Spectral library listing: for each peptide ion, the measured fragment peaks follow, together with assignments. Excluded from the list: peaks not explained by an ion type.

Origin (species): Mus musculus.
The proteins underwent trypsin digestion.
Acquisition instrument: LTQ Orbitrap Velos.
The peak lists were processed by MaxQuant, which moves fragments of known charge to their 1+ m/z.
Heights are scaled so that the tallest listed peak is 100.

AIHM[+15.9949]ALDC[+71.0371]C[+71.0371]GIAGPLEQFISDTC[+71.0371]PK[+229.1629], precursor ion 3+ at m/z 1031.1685
155.081 7 int(GP)
183.149 11 int(PL-CO)
211.144 8 int(PL)
230.172 8 cleaved tag
268.164 6 int(GPL)
340.186 11 int(PLE)
376.275 10 y1
397.206 7 int(GPLE)
468.247 14 int(PLEQ)
473.330 82 y2
540.262 9 b5
647.377 25 y3
653.344 6 b6
748.425 26 y4
768.373 8 b7
863.445 19 y5
932.483 6 y6-H2O
950.485 100 y6
1063.568 38 y7
1173.484 7 b10
1210.628 15 y8
1286.559 19 b11
1357.622 15 b12
1358.599 23 b24(2+)
1414.643 9 b13
Confidence: confident